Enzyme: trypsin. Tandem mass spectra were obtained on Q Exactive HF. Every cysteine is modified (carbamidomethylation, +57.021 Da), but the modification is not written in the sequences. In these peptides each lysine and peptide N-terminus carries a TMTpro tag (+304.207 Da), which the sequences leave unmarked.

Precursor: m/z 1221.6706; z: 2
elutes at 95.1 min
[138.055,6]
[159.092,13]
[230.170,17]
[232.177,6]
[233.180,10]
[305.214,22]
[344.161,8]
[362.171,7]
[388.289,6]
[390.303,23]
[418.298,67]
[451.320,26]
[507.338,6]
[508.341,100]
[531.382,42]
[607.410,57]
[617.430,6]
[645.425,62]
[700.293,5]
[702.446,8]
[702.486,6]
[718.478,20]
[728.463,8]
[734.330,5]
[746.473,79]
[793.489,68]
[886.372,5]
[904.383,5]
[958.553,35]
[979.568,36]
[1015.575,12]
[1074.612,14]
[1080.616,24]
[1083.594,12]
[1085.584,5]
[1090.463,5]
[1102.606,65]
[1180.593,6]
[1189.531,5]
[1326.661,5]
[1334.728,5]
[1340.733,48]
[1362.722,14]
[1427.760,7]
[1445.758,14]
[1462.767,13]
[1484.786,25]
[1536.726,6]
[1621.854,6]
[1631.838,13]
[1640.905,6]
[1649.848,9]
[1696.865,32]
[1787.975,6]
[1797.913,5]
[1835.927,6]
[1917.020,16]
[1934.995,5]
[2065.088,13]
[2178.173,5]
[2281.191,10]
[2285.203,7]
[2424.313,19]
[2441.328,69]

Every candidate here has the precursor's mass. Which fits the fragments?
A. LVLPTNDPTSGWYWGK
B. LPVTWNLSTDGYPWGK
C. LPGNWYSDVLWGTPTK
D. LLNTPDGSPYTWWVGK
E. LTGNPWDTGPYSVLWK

LLNTPDGSPYTWWVGK, candidate D. Matching b and y ions: 4 for A, 6 for B, 2 for C, 22 for D and 2 for E.

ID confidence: almost certain
Explained peaks: 159.092 [W immonium]; 305.214 [tag ion]; 344.161 [int PYT-H2O]; 362.171 [int PYT]; 390.303 [a(1)+]; 418.298 [b(1)+]; 451.320 [y(1)+]; 508.341 [y(2)+]; 531.382 [b(2)+]; 607.410 [y(3)+]; 617.430 [a(3)+]; 645.425 [b(3)+]; 718.478 [a(4)+]; 728.463 [b(4)-H2O+]; 734.330 [int PYTWW]; 746.473 [b(4)+]; 793.489 [y(4)+]; 958.553 [b(6)+]; 979.568 [y(5)+]; 1015.575 [b(7)+]; 1074.612 [a(8)+]; 1080.616 [y(6)+]; 1085.584 [b(8)-NH3+]; 1102.606 [b(8)+]; 1334.728 [a(10)+]; 1340.733 [y(8)+]; 1362.722 [b(10)+]; 1427.760 [y(9)+]; 1445.758 [b(11)-H2O+]; 1484.786 [y(10)+]; 1621.854 [a(12)+]; 1631.838 [b(12)-H2O+]; 1649.848 [b(12)+]; 1696.865 [y(12)+]; 1797.913 [y(13)+]; 1835.927 [b(13)+]; 1934.995 [b(14)+]